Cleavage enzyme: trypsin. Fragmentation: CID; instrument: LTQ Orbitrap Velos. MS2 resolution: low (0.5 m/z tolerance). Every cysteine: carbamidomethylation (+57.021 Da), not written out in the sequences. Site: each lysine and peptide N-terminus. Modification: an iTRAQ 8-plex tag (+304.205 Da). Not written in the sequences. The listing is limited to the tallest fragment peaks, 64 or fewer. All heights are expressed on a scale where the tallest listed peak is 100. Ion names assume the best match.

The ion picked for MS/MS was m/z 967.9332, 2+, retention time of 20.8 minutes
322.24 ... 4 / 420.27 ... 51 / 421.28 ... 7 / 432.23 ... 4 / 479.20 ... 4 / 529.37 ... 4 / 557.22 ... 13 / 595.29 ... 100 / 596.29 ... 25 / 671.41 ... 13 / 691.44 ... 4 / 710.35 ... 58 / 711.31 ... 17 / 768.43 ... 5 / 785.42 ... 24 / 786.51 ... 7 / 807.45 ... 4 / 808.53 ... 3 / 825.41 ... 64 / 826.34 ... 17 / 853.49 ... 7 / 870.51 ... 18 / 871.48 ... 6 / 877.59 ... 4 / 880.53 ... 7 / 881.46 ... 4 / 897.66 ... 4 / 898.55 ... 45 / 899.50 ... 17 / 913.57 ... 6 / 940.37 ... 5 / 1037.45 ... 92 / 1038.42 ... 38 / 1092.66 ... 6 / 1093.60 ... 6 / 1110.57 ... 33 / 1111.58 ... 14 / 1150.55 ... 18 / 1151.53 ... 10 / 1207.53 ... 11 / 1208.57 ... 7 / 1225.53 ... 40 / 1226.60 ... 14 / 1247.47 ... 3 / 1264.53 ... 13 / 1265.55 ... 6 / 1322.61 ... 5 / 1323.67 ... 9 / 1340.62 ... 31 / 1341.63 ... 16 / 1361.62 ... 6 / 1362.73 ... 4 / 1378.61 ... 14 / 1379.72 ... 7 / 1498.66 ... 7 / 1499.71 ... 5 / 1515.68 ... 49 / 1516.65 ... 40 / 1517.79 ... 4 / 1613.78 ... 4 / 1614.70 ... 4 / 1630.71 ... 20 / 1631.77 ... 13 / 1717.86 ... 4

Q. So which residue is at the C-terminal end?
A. Arginine, written R.

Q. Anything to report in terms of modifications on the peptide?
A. No reportable modification.

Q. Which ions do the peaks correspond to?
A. y3 (432.23); y4 (595.29); y5 (710.35); y6 (825.41); y7 (940.37); y8 (1037.45); y9 (1150.55); y10 (1264.53); y11 (1378.61); y12 (1515.68); b1 (420.27); b2 (557.22); b3 (671.41); b4 (785.42); b5 (898.55); b7 (1110.57); b8 (1225.53); b9 (1340.62); y6-18 (807.45); y10-17 (1247.47); y11-17 (1361.62); y12-17 (1498.66); b4-17 (768.43); b5-18 (880.53); b7-18 (1092.66); b7-17 (1093.60); b8-18 (1207.53); b9-18 (1322.61); b9-17 (1323.67); a2 (529.37); a5 (870.51); b1 M+1 (421.28); y4 M+1 (596.29); y5 M+1 (711.31); b4 M+1 (786.51); y6 M+1 (826.34); b5 M+1 (899.50); y8 M+1 (1038.42); b7 M+1 (1111.58); y9 M+1 (1151.53); b8 M+1 (1226.60); y10 M+1 (1265.55); b9 M+1 (1341.63); y11-17 M+1 (1362.73); y11 M+1 (1379.72); y12-17 M+1 (1499.71); y12 M+1 (1516.65)

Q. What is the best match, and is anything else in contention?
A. DHNNLPDDDYCPR
P(correct): 0.99